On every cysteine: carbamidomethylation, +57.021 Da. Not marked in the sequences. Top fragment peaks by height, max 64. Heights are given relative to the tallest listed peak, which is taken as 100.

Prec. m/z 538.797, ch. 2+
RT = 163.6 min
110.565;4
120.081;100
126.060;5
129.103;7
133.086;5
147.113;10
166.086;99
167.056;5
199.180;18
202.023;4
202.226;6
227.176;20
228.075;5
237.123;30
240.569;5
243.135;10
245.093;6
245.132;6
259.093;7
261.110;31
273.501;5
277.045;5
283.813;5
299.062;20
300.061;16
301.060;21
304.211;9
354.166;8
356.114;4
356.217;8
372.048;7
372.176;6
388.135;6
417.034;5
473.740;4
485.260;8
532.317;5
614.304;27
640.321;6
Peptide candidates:
1. LLEEEIIAF: 99%
Theoretical neutral mass: 1075.5801 Da | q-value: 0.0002
Marked peaks: y1 = 166.086; y2 = 237.123; b2 = 227.176; b3 = 356.217; b4 = 485.260; b5 = 614.304; a2 = 199.180; int LE = 243.135; int EE = 259.093; int LEE-H2O = 354.166; int LEE = 372.176; int EEE = 388.135; imm(F) = 120.081

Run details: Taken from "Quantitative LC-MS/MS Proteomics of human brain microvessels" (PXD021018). Taxon: Homo sapiens. Label-free quantitative proteomics of microvessels isolated from human brain samples to measure drug-metabolizing enzymes, transporters and other proteins for use in physiologically based pharmacokinetic models. The samples are individual donor brains. Sample conditions: material: brain microvessels; extract: tryptic peptides (FASP). Cleavage enzyme: trypsin. Fragment spectra were generated by HCD and measured on Q Exactive HF.